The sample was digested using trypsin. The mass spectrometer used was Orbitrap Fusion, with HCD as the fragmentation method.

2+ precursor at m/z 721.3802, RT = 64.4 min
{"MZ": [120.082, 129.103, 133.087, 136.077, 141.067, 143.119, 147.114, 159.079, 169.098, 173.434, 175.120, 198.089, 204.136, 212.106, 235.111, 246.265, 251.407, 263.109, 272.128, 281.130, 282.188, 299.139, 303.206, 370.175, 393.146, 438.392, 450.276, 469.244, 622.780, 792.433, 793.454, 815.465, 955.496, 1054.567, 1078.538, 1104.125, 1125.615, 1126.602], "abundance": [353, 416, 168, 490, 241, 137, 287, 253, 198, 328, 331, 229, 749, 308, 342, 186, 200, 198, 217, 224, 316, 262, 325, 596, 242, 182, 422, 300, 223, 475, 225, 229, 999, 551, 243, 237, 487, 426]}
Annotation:
147.114 → y1 +K
204.136 → y2 +G
303.206 → y3 +V
450.276 → y4 +F
792.433 → y7 +DNL
955.496 → y8 +Y
1054.567 → y9 +V
1125.615 → y10 +A
159.079 → b2 +GT
129.103 → y1-H2O
141.067 → b2-H2O
198.089 → b3-H2O
299.139 → b4-H2O
370.175 → b5-H2O
469.244 → b6-H2O
393.146 → internal-YDN
120.082 → Imm-F
136.077 → Imm-Y
Hits:
1) GTGTAVYDNLFVGK (99%)
Modifications: none
Formula: C65H100N16O21
Calculated monoisotopic mass: 1440.7249 Da
Intensity explained: 61%
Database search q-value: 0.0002
Precursor neutral mass: 1440.746 Da